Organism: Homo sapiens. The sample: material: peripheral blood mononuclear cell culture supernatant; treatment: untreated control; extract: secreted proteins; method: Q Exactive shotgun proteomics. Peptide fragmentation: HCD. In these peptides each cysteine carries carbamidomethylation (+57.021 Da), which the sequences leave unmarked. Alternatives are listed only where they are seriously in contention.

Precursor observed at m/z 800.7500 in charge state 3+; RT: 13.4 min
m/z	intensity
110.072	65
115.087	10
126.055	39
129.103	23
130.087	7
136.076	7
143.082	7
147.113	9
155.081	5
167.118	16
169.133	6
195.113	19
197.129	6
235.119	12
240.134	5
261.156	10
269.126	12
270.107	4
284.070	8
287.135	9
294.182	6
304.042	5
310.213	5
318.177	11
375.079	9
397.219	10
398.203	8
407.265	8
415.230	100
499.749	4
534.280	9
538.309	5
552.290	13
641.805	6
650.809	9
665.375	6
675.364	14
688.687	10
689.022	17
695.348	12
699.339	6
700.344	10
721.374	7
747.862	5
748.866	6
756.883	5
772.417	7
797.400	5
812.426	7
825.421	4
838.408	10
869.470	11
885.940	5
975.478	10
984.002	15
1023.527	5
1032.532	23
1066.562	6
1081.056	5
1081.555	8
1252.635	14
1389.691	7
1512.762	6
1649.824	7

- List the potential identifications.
  AAPPPPVLMHHGESSQVLHPGNK (near certain)

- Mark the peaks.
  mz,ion
110.072,imm(H)
115.087,a2
129.103,y1-H2O
130.087,y1-NH3
143.082,b2
147.113,y1
155.081,int(PG)
167.118,int(PP-CO)
169.133,int(PV-CO)
195.113,int(PP)
197.129,int(PV)
235.119,int(HP)
240.134,b3
261.156,y2
269.126,int(PGN)
294.182,int(PPV)
310.213,int(PVL)
318.177,y3
397.219,y4-H2O
398.203,y4-NH3
407.265,int(PPVL)
415.230,y4
538.309,int(PPVLM)
552.290,y5
665.375,y6
675.364,int(PPVLMH)
695.348,y13^2
885.940,y16^2
984.002,y18^2
1023.527,y19-H2O^2
1032.532,y19^2
1066.562,y10
1081.056,y20^2
1081.555,y20^2 13C
1252.635,y12
1389.691,y13

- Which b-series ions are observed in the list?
  b2 and b3.

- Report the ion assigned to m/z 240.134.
  For m/z 240.134, the assignment is b3: the first 3 residues (AAP), charge 1+.

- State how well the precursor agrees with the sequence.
  By calculation the m/z is 800.7462, which means an error of +4.7 ppm.

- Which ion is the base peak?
  The ion at m/z 415.230 is y4, corresponding to the last 4 residues (PGNK), charge 1+.